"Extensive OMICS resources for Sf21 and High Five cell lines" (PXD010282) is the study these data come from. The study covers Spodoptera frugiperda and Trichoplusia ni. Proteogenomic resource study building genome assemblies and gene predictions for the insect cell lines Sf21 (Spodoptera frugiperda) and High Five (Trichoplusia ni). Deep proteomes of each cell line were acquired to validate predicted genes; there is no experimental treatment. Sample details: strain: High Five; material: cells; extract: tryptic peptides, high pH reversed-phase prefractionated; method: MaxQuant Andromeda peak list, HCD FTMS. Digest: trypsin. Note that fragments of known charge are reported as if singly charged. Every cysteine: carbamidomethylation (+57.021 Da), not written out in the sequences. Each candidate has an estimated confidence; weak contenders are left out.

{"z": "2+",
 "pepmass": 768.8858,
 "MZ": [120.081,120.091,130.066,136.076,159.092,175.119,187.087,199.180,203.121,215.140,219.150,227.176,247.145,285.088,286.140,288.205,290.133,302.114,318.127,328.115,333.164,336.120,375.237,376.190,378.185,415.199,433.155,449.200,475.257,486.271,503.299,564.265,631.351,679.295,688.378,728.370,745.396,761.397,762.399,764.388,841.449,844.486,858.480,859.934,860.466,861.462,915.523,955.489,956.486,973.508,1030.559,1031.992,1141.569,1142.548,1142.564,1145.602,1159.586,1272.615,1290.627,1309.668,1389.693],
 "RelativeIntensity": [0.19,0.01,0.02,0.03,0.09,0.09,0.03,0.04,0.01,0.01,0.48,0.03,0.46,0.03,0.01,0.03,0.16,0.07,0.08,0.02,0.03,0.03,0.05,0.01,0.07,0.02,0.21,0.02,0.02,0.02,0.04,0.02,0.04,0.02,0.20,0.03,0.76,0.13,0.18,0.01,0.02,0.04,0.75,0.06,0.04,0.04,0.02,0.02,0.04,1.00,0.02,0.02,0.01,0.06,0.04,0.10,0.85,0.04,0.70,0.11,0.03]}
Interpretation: FVMWDLGGQQSLR
Confidence: high
Elemental formula: C69H105N19O19S
Matched intensity: 85%
Backbone bonds with an ion: 12 of 12
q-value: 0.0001
Observed mass: 1535.757 Da
Residues whose order the peaks leave open: none
Marked peaks: [(120.081, "imm. F"), (159.092, "imm. W"), (175.119, "y1"), (219.150, "a2"), (247.145, "b2"), (286.140, "internal DLG"), (288.205, "y2"), (290.133, "internal MW-CO"), (302.114, "internal WD"), (318.127, "internal MW"), (375.237, "y3"), (378.185, "b3"), (415.199, "internal WDL"), (433.155, "internal MWD"), (486.271, "y4-NH3"), (503.299, "y4"), (564.265, "b4"), (631.351, "y5"), (679.295, "b5"), (688.378, "y6"), (728.370, "y7-NH3"), (745.396, "y7"), (841.449, "y8-NH3"), (858.480, "y8"), (955.489, "y9-H2O"), (956.486, "y9-NH3"), (973.508, "y9"), (1141.569, "y10-H2O"), (1142.564, "y10-NH3"), (1159.586, "y10"), (1272.615, "y11-H2O"), (1290.627, "y11"), (1389.693, "y12")]